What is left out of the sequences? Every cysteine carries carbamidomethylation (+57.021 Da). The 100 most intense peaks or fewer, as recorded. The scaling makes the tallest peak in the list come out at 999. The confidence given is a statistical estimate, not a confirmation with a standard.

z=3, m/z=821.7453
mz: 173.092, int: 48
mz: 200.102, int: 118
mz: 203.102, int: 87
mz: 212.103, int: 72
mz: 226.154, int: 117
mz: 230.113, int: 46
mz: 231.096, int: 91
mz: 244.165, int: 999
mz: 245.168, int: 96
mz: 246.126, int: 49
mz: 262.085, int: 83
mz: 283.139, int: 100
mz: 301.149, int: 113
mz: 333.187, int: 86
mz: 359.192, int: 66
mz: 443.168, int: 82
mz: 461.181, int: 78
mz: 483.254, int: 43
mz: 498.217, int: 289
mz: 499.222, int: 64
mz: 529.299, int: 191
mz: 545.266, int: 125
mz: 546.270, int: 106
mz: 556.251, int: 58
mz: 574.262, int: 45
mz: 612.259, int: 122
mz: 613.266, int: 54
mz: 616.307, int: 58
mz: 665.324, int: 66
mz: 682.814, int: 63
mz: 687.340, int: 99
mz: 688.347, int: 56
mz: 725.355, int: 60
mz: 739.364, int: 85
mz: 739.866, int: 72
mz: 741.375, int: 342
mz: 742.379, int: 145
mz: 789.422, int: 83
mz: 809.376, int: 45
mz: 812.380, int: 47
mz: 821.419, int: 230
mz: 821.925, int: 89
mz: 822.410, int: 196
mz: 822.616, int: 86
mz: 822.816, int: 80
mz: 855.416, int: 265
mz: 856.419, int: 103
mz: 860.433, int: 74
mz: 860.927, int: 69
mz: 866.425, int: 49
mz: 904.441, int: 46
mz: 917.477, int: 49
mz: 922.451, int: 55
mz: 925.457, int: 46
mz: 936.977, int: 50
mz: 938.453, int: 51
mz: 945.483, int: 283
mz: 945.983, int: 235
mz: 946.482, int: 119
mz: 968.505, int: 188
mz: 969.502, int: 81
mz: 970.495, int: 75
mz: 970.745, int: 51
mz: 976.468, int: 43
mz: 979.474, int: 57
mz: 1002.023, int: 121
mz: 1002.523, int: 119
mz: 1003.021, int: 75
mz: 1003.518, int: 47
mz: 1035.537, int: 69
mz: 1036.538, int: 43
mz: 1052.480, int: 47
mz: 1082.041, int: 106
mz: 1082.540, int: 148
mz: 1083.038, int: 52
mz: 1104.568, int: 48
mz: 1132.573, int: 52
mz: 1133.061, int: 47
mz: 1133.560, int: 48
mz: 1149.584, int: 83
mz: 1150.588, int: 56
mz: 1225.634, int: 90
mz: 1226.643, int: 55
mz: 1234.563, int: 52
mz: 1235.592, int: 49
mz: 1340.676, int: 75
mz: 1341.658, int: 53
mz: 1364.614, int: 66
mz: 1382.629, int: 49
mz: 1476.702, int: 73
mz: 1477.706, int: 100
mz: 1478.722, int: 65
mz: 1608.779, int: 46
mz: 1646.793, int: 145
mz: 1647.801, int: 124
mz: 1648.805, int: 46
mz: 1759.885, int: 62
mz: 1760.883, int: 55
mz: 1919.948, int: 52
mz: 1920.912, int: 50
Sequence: AGATCIGIIEHDGSIINPDGIDPK
ID confidence: 99%
Elemental formula: C105H171N29O37S
Precursor error: +1.2 ppm
Share of listed intensity explained: 63%
Cleavages seen: 15 of 23
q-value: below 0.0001
From protein: glutamate dehydrogenase [NAD(P)(+)] (100123602, A0A7M7GH58)
Organism: Nasonia vitripennis
Observed mass: 2462.214 Da
Peak identities:
m/z 173.092: internal AT
m/z 200.102: b3
m/z 212.103: internal NP
m/z 226.154: y2-H2O
m/z 230.113: internal GAT
m/z 244.165: y2
m/z 245.168: y2 isotope
m/z 262.085: internal TC
m/z 283.139: b4-H2O
m/z 301.149: b4
m/z 359.192: y3
m/z 443.168: b5-H2O
m/z 461.181: b5
m/z 498.217: internal PDGID
m/z 499.222: internal PDGID isotope
m/z 529.299: y5
m/z 546.270: a6
m/z 556.251: b6-H2O
m/z 574.262: b6
m/z 682.814: b14-H2O++
m/z 739.364: y14++
m/z 739.866: y14++ isotope
m/z 741.375: y7
m/z 742.379: y7 isotope
m/z 855.416: y8
m/z 856.419: y8 isotope
m/z 860.433: y16++
m/z 860.927: y16++ isotope
m/z 936.977: y18-NH3++
m/z 945.483: y18++
m/z 945.983: y18++ isotope
m/z 946.482: y18++ 2nd isotope
m/z 968.505: y9
m/z 969.502: y9 isotope
m/z 1002.023: y19++
m/z 1002.523: y19++ isotope
m/z 1003.021: y19++ 2nd isotope
m/z 1003.518: y19++ 3rd isotope
m/z 1082.041: y20++
m/z 1082.540: y20++ isotope
m/z 1083.038: y20++ 2nd isotope
m/z 1132.573: y21++
m/z 1225.634: y12
m/z 1226.643: y12 isotope
m/z 1340.676: y13
m/z 1364.614: b14-H2O
m/z 1382.629: b14
m/z 1477.706: y14
m/z 1478.722: y14 isotope
m/z 1608.779: b16

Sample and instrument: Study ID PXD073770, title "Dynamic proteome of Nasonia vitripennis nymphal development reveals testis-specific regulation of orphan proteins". Sample: Nasonia vitripennis. The digestion used trypsin. Analysis was carried out on Q Exactive HF.